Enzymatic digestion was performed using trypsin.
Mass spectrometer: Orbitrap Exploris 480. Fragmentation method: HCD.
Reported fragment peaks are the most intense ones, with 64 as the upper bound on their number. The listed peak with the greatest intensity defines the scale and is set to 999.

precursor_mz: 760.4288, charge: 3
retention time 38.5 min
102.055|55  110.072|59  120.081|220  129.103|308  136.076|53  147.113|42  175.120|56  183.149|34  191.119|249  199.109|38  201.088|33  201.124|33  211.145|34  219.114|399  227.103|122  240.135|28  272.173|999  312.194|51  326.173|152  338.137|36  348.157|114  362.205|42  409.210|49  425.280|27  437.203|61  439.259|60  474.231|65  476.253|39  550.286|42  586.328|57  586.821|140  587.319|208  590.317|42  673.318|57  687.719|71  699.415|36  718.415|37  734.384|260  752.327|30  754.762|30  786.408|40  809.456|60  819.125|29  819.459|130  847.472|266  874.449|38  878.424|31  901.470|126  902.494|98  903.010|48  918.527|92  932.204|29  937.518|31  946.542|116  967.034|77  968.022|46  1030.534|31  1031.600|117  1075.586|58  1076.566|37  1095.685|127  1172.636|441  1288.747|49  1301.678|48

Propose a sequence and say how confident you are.
AFKESVSEIGSILVTKLDGSAK
How sure: near certain, 99%

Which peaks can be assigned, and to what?
102.055,immonium E
120.081,immonium F
129.103,y1-H2O
147.113,y1
191.119,a2
201.124,y2-NH3
219.114,b2
362.205,y4
476.253,b4
590.317,y6
687.719,y20³⁺
718.415,y7
809.456,y16²⁺
819.459,y8
878.424,b8
902.494,y18²⁺
918.527,y9
967.034,y19²⁺
1030.534,b10-H2O
1031.600,y10
1288.747,y13
Likely co-fragmented peptide: FAEPEVLFLSDPR [z=2] - y1 175.120, y2 272.173, b3 348.157, y4 474.231, y5 587.319, b6 673.318, y6 734.384, b7 786.408, y7 847.472, y8 946.542, y9 1075.586, y10 1172.636, y11 1301.678